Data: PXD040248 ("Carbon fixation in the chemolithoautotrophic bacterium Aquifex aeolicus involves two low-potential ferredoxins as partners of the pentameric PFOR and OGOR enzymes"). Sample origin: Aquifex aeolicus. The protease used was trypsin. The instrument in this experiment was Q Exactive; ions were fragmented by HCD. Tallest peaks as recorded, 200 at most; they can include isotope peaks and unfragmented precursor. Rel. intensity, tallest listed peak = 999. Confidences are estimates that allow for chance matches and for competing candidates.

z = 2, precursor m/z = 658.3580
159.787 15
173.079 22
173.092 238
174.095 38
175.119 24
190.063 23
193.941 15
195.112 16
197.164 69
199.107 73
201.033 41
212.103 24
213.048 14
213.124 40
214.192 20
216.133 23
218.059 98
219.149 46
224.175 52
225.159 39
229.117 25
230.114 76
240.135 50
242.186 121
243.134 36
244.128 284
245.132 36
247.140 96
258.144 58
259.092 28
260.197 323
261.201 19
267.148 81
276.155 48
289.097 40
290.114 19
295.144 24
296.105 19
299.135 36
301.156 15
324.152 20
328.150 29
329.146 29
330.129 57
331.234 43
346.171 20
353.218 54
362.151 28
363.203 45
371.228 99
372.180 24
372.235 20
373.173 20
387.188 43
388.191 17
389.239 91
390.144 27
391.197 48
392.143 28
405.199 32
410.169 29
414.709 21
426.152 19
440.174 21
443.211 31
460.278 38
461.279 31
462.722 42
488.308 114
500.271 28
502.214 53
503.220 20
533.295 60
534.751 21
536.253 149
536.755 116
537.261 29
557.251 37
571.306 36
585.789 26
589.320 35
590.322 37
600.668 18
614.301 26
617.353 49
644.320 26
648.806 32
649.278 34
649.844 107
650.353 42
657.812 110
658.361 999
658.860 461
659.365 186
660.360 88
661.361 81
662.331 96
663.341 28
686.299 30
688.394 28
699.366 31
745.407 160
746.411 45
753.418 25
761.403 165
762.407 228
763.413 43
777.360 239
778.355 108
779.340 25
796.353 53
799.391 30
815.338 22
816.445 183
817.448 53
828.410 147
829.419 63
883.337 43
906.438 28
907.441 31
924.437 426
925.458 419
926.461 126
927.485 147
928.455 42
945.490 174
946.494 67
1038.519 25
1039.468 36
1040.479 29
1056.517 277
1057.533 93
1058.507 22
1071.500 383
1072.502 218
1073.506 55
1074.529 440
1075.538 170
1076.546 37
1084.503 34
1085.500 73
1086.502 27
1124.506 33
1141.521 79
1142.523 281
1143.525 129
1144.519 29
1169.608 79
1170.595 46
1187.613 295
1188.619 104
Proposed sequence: KLEEAGAEVELK
P(correct): 0.99
Cleavages seen: 10 of 11
Protein: Large ribosomal subunit protein bL12 (rplL, P0A466)
Stretches of unproven order: G6-A7
Fragment matches: 658.361: precursor^2 | 658.860: precursor^2 isotope | 1074.529: y10 | 260.197: y2 | 1187.613: y11 | 1056.517: b10 | 659.365: precursor^2 2nd isotope | 816.445: y8 | 945.490: y9 | 1075.538: y10 isotope | 745.407: y7 | 828.410: b8 | 927.485: b9 | 242.186: b2 | 488.308: y4 | 649.844: precursor-17^2 | 1188.619: y11 isotope | 371.228: b3 | 389.239: y3 | 1169.608: b11 | 946.494: y9 isotope | 829.419: b8 isotope | 330.129: int. EEA | 353.218: b3-18 | 817.448: y8 isotope | 224.175: b2-18 | 617.353: y5 | 1170.595: y11-17 | 746.411: y7 isotope | 928.455: y9-17 | 225.159: b2-17 | 1076.546: y10 2nd isotope | 571.306: b5 | 443.211: int. LEEA | 699.366: b7 | 329.146: int. EAGA | 500.271: b4 | 1038.519: b10-18 | 414.709: b8^2 | 372.235: b3 isotope | 214.192: a2 | 261.201: y2 isotope